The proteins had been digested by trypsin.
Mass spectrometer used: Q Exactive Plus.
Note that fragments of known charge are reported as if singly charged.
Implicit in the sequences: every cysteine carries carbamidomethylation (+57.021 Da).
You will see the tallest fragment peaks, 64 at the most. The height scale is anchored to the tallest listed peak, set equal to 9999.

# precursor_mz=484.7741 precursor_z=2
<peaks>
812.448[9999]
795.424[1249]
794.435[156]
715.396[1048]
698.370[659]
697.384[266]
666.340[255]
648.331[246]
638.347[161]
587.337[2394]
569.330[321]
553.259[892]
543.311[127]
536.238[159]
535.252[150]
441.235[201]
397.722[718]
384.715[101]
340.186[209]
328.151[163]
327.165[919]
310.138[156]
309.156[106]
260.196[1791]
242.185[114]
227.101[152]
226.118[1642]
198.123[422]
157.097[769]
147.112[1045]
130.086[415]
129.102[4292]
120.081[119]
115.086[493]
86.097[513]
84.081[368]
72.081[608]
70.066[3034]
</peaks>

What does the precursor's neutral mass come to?
By the relation M = (m/z − 1.00728) × 2, M is 967.534 Da.

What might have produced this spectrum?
{"GVPQTPELK": "99%"}

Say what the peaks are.
70.066 is imm(P) | 72.081 is imm(V) | 84.081 is imm(K-NH3) | 86.097 is imm(L/I) | 129.102 is a2 | 130.086 is y1-NH3 | 147.112 is y1 | 157.097 is b2 | 198.123 is internal PQ-CO | 226.118 is internal PQ | 227.101 is internal PE | 242.185 is y2-H2O | 260.196 is y2 | 309.156 is internal PQT-H2O | 310.138 is internal TPE-H2O | 327.165 is internal PQT | 328.151 is internal TPE | 340.186 is internal PEL | 397.722 is y7-H2O 2+ | 441.235 is internal TPEL | 553.259 is internal PQTPE | 569.330 is y5-H2O | 587.337 is y5 | 666.340 is internal PQTPEL | 697.384 is y6-H2O | 698.370 is y6-NH3 | 715.396 is y6 | 794.435 is y7-H2O | 795.424 is y7-NH3 | 812.448 is y7

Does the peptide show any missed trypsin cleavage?
There are none.

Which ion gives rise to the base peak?
The peak at m/z 812.448 is the ion y7, which here means the last 7 residues (PQTPELK), charge 1+.

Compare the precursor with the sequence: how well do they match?
Calculated m/z: 484.7742; error: -0.2 ppm.